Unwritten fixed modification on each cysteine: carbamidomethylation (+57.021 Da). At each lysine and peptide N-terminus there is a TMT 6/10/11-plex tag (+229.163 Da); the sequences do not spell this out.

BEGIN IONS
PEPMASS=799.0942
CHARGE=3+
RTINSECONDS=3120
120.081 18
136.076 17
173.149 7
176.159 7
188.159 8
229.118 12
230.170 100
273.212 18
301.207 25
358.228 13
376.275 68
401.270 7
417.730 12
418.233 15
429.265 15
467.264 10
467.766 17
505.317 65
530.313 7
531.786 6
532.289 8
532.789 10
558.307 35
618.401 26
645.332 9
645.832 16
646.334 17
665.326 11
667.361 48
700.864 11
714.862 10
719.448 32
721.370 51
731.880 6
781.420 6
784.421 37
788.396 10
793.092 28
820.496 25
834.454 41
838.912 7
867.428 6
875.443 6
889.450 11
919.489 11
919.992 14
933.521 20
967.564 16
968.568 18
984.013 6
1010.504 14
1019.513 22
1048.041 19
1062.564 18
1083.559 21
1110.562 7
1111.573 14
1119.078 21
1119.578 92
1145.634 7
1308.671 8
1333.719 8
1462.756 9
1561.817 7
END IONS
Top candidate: unknown

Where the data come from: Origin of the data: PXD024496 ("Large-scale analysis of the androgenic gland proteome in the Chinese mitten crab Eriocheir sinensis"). The specimen is from Eriocheir sinensis. Proteome profiling of the androgenic gland of the Chinese mitten crab, part of a genome project that combined multiple omics to study sexual development. Androgenic gland samples from three crabs were analysed with no experimental groups. The peptides result from digestion with trypsin. Spectra were recorded on Q Exactive HF using HCD fragmentation.